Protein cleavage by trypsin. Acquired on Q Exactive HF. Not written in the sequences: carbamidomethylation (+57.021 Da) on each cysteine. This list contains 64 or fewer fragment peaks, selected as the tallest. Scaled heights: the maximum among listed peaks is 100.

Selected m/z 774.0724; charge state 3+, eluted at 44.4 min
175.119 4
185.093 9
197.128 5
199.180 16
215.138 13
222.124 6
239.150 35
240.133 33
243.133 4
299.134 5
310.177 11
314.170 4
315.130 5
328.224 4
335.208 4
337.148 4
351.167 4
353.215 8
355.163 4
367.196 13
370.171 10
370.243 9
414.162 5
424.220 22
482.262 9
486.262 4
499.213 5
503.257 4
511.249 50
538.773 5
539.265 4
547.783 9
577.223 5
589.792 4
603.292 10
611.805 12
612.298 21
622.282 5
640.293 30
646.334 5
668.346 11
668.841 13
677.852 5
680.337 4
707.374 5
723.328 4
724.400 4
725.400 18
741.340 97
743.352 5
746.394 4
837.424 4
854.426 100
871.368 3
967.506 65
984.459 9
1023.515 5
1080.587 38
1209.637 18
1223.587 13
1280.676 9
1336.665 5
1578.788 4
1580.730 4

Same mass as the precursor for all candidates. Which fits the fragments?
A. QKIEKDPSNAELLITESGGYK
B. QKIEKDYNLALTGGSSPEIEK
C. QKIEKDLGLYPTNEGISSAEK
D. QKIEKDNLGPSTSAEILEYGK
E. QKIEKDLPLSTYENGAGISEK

Option A: QKIEKDPSNAELLITESGGYK.

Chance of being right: 0.99
Labelled peaks: internal-PS 185.093; internal-IT-H2O 197.128; internal-IT 215.138; b2-H2O 239.150; b2-NH3 240.133; internal-IE 243.133; internal-PSN 299.134; y2 310.177; internal-AEL 314.170; internal-NAE 315.130; internal-LIT 328.224; b3-NH3 353.215; y3 367.196; internal-PSNA 370.171; b3 370.243; internal-DPSN 414.162; y4 424.220; b4-NH3 482.262; internal-PSNAE 499.213; y5 511.249; b10-NH3 2+ 547.783; b11-H2O 2+ 611.805; b11-NH3 2+ 612.298; y6-H2O 622.282; y6 640.293; b12-H2O 2+ 668.346; b12-NH3 2+ 668.841; y7-H2O 723.328; b6-H2O 724.400; y7 741.340; y8 854.426; y9 967.506; b9-NH3 1023.515; y10 1080.587; y11 1209.637; b11-NH3 1223.587; y12 1280.676; b12-NH3 1336.665; y15 1578.788